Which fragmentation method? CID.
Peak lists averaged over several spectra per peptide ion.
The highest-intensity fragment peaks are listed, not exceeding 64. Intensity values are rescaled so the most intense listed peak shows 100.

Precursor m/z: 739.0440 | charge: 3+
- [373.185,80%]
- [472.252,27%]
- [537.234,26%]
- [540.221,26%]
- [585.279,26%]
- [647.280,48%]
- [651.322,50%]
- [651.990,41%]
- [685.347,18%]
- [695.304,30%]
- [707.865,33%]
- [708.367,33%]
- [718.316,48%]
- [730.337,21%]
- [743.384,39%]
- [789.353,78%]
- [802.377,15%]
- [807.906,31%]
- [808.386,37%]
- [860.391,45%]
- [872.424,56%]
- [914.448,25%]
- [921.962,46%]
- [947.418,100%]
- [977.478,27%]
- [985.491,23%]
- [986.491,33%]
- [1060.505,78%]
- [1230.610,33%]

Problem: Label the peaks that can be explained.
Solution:
  647.280 y6
  718.316 y7
  789.353 y8
  860.391 y9
  947.418 y10
  1060.505 y11
  1230.610 y13
  651.322 y14²⁺
  707.865 y15²⁺
  743.384 y16²⁺
  807.906 y17²⁺
  872.424 y18²⁺
  921.962 y19²⁺
  373.185 b3
  472.252 b4
  730.337 b6
  914.448 b8
  985.491 b9
  977.478 y20-NH3²⁺
  708.367 y15²⁺ iso1

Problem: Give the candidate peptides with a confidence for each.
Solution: MLQVEEALAAVLSAAAGHAEPH (almost certain, 99%)

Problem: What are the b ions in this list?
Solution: b3, b4, b6, b8 and b9.